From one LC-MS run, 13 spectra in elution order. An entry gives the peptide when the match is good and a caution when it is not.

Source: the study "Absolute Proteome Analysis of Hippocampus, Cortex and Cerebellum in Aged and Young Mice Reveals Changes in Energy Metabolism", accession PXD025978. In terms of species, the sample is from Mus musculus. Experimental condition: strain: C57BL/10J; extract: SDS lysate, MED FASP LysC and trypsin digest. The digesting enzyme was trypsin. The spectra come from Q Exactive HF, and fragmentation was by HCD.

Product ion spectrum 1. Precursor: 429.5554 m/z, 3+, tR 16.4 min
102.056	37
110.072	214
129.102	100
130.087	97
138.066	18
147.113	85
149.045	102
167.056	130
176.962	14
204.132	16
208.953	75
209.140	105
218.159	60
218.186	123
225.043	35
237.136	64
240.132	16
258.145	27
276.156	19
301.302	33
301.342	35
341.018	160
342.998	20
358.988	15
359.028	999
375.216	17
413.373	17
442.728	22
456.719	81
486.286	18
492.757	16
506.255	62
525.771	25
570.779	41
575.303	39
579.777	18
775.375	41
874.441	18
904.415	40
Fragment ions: 147.113 is y1, 276.156 is y2, 525.771 is y9^2, 575.303 is y10^2, 237.136 is b2, 456.719 is b8^2, 506.255 is b9^2, 570.779 is b10^2, 129.102 is y1-18, 130.087 is y1-17, 258.145 is y2-18, 209.140 is a2, 102.056 is imm. E, 110.072 is imm. H
First choice: HVESMRTAVEK, confident
Molecular formula: C53H91N17O18S | Theoretical neutral mass: 1285.6449 Da | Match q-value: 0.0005 | Protein's organism: Mus musculus | Observed mass: 1285.644 Da

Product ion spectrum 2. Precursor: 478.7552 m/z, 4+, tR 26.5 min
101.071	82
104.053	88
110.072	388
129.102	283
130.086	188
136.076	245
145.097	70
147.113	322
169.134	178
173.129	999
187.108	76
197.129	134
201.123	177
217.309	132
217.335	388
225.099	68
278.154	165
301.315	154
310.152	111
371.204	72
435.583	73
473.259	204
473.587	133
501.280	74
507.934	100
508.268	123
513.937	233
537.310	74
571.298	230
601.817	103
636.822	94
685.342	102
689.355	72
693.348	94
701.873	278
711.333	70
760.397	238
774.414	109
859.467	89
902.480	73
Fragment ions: 147.113 is y1, 145.097 is y3^2, 902.480 is y8, 501.280 is y9^2, 601.817 is y11^2, 701.873 is y13^2, 513.937 is y14^3, 571.298 is y16^3, 201.123 is b2, 129.102 is y1-18, 130.086 is y1-17, 173.129 is a2, 225.099 is internal HS, 310.152 is internal TAH, 101.071 is imm. Q, 110.072 is imm. H
First choice: SLTAHSISNVQQSRNAAK, confident
Molecular formula: C78H134N28O28 | Theoretical neutral mass: 1910.9922 Da | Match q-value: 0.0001 | Protein's organism: Mus musculus | Observed mass: 1910.992 Da

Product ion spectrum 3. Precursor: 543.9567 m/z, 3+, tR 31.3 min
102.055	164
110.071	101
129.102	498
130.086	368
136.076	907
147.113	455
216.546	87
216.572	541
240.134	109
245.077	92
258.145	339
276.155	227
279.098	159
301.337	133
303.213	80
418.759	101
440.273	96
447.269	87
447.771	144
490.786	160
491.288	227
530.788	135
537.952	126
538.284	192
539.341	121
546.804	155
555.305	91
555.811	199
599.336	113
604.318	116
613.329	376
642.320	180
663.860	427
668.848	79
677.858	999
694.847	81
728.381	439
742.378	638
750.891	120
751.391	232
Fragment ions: 147.113 is y1, 276.155 is y2, 642.320 is b6, 677.858 is b12^2, 742.378 is b13^2, 129.102 is y1-18, 130.086 is y1-17, 258.145 is y2-18, 668.848 is b12-18^2, 537.952 is precursor-18^3, 538.284 is precursor-17^3, 102.055 is imm. E
First choice: GRAEEVLLRNSEEK, probable
Molecular formula: C67H116N22O25 | Theoretical neutral mass: 1628.8482 Da | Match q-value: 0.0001 | Protein's organism: Mus musculus | Observed mass: 1628.848 Da

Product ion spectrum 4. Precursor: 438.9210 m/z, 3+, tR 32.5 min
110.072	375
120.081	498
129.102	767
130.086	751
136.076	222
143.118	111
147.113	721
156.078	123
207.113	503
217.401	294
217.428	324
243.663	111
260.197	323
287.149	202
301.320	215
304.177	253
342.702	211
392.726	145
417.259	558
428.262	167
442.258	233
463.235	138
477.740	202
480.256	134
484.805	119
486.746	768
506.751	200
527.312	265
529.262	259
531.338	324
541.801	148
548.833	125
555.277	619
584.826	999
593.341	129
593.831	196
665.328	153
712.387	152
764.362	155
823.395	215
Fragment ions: 147.113 is y1, 392.726 is b7^2, 442.258 is b8^2, 527.312 is b10^2, 584.826 is b11^2, 129.102 is y1-18, 130.086 is y1-17, 428.262 is internal RIAS
First choice: RAERIASVLGDK, probable
Molecular formula: C55H99N19O18 | Theoretical neutral mass: 1313.7415 Da | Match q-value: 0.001 | Protein's organism: Mus musculus | Observed mass: 1313.741 Da

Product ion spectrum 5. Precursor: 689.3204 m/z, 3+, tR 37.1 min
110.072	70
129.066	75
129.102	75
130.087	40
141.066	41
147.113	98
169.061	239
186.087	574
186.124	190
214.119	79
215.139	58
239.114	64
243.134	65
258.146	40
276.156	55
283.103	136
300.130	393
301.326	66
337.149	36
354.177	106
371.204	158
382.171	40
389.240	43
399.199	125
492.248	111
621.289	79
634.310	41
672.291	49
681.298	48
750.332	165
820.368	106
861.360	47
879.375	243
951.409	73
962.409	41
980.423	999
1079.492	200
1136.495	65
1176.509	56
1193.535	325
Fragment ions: 147.113 is y1, 354.177 is y6^2, 239.114 is b2, 129.102 is y1-18, 130.087 is y1-17, 951.409 is b18-18^2, 110.072 is imm. H
First choice: HTHIDKPDCSGPAMDISNK, possible
Observed mass: 2064.939 Da
Looks chimeric with: GQNVTEEECLEK [z=2] - 186.087 is b2, 276.156 is y2, 300.130 is b3, 389.240 is y3, 399.199 is b4, 492.248 is y4, 621.289 is y5, 750.332 is y6, 879.375 is y7, 980.423 is y8, 1079.492 is y9, 1193.535 is y10

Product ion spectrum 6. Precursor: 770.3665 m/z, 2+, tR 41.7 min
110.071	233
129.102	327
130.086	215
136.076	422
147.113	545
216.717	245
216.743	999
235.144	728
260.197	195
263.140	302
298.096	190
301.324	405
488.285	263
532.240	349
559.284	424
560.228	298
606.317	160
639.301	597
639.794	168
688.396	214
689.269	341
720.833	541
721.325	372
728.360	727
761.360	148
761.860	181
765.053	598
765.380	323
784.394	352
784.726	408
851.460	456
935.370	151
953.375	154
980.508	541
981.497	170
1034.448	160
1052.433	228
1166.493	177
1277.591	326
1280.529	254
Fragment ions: 147.113 is y1, 260.197 is y2, 488.285 is y4, 688.396 is y6, 851.460 is y7, 980.508 is y8, 559.284 is y9^2, 1277.591 is y11, 639.301 is y11^2, 720.833 is y12^2, 263.140 is b2, 560.228 is b5, 689.269 is b6, 953.375 is b8, 1166.493 is b10, 1280.529 is b11, 129.102 is y1-18, 130.086 is y1-17, 935.370 is b8-18, 1034.448 is b9-18, 235.144 is a2, 761.360 is precursor-18^2, 761.860 is precursor-17^2, 298.096 is internal CGH, 110.071 is imm. H, 136.076 is imm. Y
First choice: VYCGHEYTVNNLK, confident
Molecular formula: C68H102N18O21S | Theoretical neutral mass: 1538.7188 Da | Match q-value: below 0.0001 | Protein's organism: Mus musculus | Observed mass: 1538.718 Da

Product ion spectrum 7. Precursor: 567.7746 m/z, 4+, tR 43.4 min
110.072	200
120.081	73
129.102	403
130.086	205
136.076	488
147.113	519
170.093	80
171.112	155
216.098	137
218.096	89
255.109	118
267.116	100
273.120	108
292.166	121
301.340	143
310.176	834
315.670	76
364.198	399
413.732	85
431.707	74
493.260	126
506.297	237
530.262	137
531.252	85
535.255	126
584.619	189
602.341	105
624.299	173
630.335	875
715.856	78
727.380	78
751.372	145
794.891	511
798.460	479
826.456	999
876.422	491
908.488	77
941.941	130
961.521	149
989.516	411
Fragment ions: 147.113 is y1, 493.260 is y5, 624.299 is y6, 431.707 is y8^2, 715.856 is y13^2, 751.372 is y14^2, 794.891 is y15^2, 530.262 is y15^3, 876.422 is y16^2, 584.619 is y16^3, 941.941 is y17^2, 171.112 is b2, 129.102 is y1-18, 130.086 is y1-17, 255.109 is internal GTN-18, 273.120 is internal GTN, 110.072 is imm. H, 136.076 is imm. Y
First choice: LGTNMYSASRPVETHMSATSK, confident
Molecular formula: C94H154N28O33S2 | Theoretical neutral mass: 2267.0675 Da | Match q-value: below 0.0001 | Protein's organism: Mus musculus | Observed mass: 2267.069 Da

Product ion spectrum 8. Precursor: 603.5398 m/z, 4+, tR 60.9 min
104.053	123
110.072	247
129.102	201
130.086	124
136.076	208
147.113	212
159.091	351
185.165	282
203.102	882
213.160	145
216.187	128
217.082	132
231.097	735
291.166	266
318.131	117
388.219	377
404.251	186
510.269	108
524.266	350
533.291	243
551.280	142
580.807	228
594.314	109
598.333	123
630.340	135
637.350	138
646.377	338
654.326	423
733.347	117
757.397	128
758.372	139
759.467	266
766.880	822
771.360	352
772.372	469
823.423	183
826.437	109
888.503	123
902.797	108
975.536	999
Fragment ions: 147.113 is y1, 291.166 is y3, 388.219 is y4, 551.280 is y5, 733.347 is y18^3, 771.360 is y19^3, 772.372 is b13^2, 129.102 is y1-18, 130.086 is y1-17, 104.053 is imm. M, 110.072 is imm. H, 136.076 is imm. Y, 159.091 is imm. W
First choice: VNSRAEMEIGRYHWMYPGSK, probable
Molecular formula: C106H159N31O30S2 | Theoretical neutral mass: 2410.1311 Da | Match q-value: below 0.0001 | Protein's organism: Mus musculus | Observed mass: 2410.130 Da

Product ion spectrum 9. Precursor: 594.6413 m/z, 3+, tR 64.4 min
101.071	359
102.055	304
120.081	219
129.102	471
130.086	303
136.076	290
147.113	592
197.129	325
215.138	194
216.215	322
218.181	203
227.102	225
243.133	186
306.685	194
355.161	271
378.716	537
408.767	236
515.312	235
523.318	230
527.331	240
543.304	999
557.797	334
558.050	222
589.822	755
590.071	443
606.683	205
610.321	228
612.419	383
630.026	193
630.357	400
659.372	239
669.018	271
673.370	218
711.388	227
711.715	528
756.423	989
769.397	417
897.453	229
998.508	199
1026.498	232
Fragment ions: 147.113 is y1, 659.372 is y6, 756.423 is y7, 378.716 is y7^2, 543.304 is b4, 769.397 is b6, 897.453 is b7, 1026.498 is b8, 129.102 is y1-18, 130.086 is y1-17, 515.312 is a4, 998.508 is a8, 355.161 is internal PEQ, 610.321 is internal PGVQLD, 101.071 is imm. Q, 102.055 is imm. E
First choice: SRLWPEQEPGVQLDK, probable
Molecular formula: C79H124N22O25 | Theoretical neutral mass: 1780.9108 Da | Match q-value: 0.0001 | Protein's organism: Mus musculus | Observed mass: 1780.902 Da

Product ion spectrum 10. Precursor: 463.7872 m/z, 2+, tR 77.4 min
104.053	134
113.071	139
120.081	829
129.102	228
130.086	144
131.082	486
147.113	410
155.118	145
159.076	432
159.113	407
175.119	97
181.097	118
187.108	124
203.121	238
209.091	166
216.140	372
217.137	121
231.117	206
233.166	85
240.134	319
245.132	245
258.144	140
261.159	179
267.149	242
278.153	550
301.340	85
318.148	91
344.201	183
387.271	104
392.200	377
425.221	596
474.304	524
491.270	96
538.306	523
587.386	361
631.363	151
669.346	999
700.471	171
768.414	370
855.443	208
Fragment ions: 175.119 is y1, 387.271 is y3, 474.304 is y4, 587.386 is y5, 700.471 is y6, 209.091 is b2-18
First choice: EPILSVLR, probable
Molecular formula: C42H75N11O12 | Theoretical neutral mass: 925.5597 Da | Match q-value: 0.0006 | Protein's organism: Mus musculus | Observed mass: 925.560 Da
Looks chimeric with: ASVMLFMK [z=2] - 147.113 is y1, 159.076 is b2, 258.144 is b3, 278.153 is y2, 425.221 is y3, 538.306 is y4, 669.346 is y5, 768.414 is y6, 855.443 is y7

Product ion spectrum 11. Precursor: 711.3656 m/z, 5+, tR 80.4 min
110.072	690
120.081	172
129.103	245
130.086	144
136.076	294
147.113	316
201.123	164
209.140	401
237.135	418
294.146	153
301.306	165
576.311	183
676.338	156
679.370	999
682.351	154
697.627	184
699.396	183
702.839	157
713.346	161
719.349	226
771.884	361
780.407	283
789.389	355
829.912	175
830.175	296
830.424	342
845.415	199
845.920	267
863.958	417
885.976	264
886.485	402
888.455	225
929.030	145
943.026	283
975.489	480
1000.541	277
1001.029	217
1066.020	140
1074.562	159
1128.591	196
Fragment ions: 147.113 is y1, 888.455 is y8, 975.489 is y9, 1074.562 is y10, 699.396 is y13^2, 863.958 is y16^2, 576.311 is y16^3, 780.407 is y21^3, 237.135 is b2, 771.884 is b14^2, 845.415 is b15^2, 719.349 is b19^3, 789.389 is b21^3, 129.103 is y1-18, 130.086 is y1-17, 209.140 is a2, 110.072 is imm. H, 120.081 is imm. F, 845.920 is b15^2+i
First choice: HVLEGHDRGVNWAAFHPTMPLIVSGADDRQVK, probable
Molecular formula: C157H242N48O45S | Theoretical neutral mass: 3551.7844 Da | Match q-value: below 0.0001 | Protein's organism: Mus musculus | Observed mass: 3551.792 Da

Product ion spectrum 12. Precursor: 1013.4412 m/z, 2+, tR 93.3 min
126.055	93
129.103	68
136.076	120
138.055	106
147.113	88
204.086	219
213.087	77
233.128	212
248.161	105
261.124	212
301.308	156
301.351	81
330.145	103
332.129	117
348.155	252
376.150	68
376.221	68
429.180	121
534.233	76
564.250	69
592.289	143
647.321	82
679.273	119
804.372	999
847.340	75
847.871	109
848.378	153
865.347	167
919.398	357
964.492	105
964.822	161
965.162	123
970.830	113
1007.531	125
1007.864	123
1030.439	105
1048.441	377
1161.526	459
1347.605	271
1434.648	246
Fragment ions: 147.113 is y1, 248.161 is y2, 376.221 is y3, 592.289 is y5, 804.372 is y7, 919.398 is y8, 1048.441 is y9, 1161.526 is y10, 1347.605 is y11, 1434.648 is y12, 847.871 is y14^2, 332.129 is b3, 429.180 is b4, 679.273 is b6, 865.347 is b7, 129.103 is y1-18, 1030.439 is y9-18, 847.340 is b7-18, 213.087 is internal DP, 233.128 is internal PY-28, 261.124 is internal PY, 330.145 is internal PYS-18, 348.155 is internal PYS, 376.150 is internal DPY, 534.233 is internal PYSW, 647.321 is internal PYSWL, 136.076 is imm. Y, 848.378 is y14^2+i
First choice: ICDPYSWLEDPDSEQTK, confident
Molecular formula: C88H128N20O33S | Theoretical neutral mass: 2024.8673 Da | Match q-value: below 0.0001 | Protein's organism: Mus musculus | Observed mass: 2024.868 Da

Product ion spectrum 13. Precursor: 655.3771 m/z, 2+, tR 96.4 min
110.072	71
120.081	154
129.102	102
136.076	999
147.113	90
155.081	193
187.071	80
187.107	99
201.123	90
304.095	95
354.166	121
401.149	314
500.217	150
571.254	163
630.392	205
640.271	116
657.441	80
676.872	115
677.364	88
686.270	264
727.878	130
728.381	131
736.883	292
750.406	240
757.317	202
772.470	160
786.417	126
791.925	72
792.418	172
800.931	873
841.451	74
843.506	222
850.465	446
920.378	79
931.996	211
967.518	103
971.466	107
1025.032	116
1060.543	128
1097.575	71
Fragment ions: 147.113 is y1, 657.441 is y5, 772.470 is y6, 843.506 is y7, 354.166 is b3, 129.102 is y1-18
First choice: (pyro)-QELLADIQRLK, probable
Molecular formula: C58H100N16O18 | Theoretical neutral mass: 1308.7402 Da | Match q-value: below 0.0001 | Observed mass: 1308.740 Da